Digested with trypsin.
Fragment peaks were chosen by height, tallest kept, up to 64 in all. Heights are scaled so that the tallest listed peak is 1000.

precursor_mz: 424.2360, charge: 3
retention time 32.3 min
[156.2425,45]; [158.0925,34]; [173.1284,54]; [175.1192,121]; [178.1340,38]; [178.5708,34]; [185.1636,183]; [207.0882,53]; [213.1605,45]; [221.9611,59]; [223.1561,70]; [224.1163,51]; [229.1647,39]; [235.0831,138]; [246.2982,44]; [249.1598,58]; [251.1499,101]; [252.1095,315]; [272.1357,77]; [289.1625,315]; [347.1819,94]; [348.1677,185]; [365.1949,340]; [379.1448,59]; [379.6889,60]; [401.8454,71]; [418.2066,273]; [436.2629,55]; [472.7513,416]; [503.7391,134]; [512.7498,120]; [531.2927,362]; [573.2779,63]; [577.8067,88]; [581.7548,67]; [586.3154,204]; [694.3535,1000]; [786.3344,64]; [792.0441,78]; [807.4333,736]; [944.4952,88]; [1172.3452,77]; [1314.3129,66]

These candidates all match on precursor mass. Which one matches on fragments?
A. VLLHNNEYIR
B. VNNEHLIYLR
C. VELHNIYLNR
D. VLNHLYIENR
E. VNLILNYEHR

D, which is VLNHLYIENR.

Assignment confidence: secure, 99%
Explained peaks: y1+ (175.1192), y2+ (289.1625), y3+ (418.2066), y4+ (531.2927), y5+ (694.3535), y6+ (807.4333), y7+ (944.4952), y7++ (472.7513), y9++ (586.3154), b2+ (213.1605), y1-NH3+ (158.0925), y2-NH3+ (272.1357), y9-NH3++ (577.8067), a2+ (185.1636), int. HL-CO (223.1561), int. NH-CO (224.1163), int. HL (251.1499), int. NH (252.1095), int. LNH (365.1949)